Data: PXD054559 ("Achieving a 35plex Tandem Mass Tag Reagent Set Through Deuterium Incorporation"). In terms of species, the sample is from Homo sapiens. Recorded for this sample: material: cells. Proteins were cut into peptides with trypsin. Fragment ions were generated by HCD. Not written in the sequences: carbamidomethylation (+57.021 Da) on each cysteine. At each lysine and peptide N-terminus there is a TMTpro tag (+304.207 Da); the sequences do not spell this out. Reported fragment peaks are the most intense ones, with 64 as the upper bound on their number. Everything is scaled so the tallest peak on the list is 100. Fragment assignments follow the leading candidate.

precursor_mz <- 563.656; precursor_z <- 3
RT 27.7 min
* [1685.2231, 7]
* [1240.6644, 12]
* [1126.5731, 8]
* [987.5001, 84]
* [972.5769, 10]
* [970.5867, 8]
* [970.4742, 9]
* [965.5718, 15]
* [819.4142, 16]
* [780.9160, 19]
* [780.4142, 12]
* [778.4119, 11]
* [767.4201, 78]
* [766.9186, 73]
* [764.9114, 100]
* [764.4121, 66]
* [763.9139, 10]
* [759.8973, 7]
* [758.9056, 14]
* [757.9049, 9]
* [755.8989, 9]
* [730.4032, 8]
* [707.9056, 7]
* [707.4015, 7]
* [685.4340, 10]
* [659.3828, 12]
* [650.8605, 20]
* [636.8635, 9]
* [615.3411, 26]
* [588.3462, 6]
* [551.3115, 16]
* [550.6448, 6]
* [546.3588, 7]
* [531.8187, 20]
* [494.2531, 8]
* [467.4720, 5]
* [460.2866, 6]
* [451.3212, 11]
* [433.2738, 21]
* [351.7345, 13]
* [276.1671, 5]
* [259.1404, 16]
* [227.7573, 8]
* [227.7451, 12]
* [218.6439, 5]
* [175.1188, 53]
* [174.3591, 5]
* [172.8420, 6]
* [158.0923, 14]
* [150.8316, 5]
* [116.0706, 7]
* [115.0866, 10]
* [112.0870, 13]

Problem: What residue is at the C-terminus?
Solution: Arginine [R].

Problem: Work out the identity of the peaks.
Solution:
- y9, 987.5001
- y1, 175.1188
- b8++, 615.3411
- b1, 433.2738
- b9++, 650.8605
- y7, 819.4142
- y2-NH3, 259.1404
- b7++, 551.3115
- y1-NH3, 158.0923
- imm. R-NH3, 112.0870
- b3++, 351.7345
- y6, 659.3828
- b3-NH3, 685.4340
- y9-NH3, 970.4742
- y9++, 494.2531
- y10-NH3, 1126.5731
- b2, 546.3588
- b10++ 13C, 707.9056
- b10++, 707.4015
- y5, 588.3462
- y4, 460.2866
- y2, 276.1671

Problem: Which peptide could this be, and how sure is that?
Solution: QLRPACAQALTR
Match confidence: very strong
Also possible: none close

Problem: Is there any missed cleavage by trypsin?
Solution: Missed cleavages: none.

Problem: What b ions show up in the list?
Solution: b1, b2, b3, b7, b8, b9 and b10.